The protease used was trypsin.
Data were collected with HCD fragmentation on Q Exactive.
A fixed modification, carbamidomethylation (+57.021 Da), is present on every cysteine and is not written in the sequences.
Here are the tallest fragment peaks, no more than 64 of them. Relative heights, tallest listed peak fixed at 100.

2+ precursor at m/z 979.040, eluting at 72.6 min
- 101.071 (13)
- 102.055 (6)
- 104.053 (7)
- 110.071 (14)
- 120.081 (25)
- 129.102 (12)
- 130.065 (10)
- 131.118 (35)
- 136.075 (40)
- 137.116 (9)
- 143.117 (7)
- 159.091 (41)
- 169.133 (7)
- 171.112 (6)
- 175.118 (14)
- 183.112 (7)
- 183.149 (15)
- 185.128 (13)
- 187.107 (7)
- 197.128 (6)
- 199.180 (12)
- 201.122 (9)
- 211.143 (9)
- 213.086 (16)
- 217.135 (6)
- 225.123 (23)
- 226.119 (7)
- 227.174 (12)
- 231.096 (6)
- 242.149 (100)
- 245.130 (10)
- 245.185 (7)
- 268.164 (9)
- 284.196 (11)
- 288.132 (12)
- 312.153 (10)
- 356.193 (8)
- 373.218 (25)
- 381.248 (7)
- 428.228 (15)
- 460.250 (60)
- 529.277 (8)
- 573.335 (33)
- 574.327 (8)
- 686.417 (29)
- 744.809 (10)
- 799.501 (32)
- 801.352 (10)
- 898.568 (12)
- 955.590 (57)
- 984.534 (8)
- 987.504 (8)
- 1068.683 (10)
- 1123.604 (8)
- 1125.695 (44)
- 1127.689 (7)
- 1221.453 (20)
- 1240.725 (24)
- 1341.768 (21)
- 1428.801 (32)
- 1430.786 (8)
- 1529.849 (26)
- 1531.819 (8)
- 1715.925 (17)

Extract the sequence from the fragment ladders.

Precursor neutral mass is 1956.065 Da (m/z 979.040, charge state 2+).

y series, read from the C-terminus, beginning at water plus a proton (19.018):
y1 175.118: +156.100 = R
y3 373.218: +198.100 = a gap, perhaps P + T
y4 460.250: +87.032 = S
y5 573.335: +113.085 = L/I
y6 686.417: +113.082 = L/I
y7 799.501: +113.084 = L/I
y8 898.568: +99.067 = V
y9 955.590: +57.022 = G
y10 1068.683: +113.093 = L/I
y11 1125.695: +57.012 = G
y12 1240.725: +115.030 = D
y13 1341.768: +101.043 = T
y14 1428.801: +87.033 = S
y15 1529.849: +101.048 = T
y16 1715.925: +186.076 = W
Intact peptide (MH+) less the final y ion: 241.15 = a gap, perhaps L/I + Q

b series, read from the N-terminus, beginning at a proton (1.007):
b2 242.149: +241.142 = a gap, perhaps L/I + Q
b3 428.228: +186.079 = W
b4 529.277: +101.049 = T

Reading, N- to C-terminus: (241.142 Da)WTSTDGLGVLLLS(198.100 Da)R (unresolved stretches are given as masses). Mass does not tell L from I, so L stands for either.

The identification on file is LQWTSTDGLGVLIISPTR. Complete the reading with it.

Gap 241.142 -> LQ (241.143)
Gap 198.100 -> PT (198.100)
Calculated mass 1956.068 Da; observed 1956.065 Da.

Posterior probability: 99%
Labelled peaks:
175.118 y1
373.218 y3
460.250 y4
573.335 y5
686.417 y6
799.501 y7
898.568 y8
955.590 y9
1068.683 y10
1125.695 y11
1240.725 y12
1341.768 y13
1428.801 y14
1529.849 y15
1715.925 y16
242.149 b2
428.228 b3
529.277 b4
356.193 y3-17
225.123 b2-17
143.117 GL-28 internal
171.112 GL internal
183.112 IS-18 internal
199.180 LI-28 internal
201.122 IS internal
227.174 LI internal
288.132 WT internal
101.071 imm Q
159.091 imm W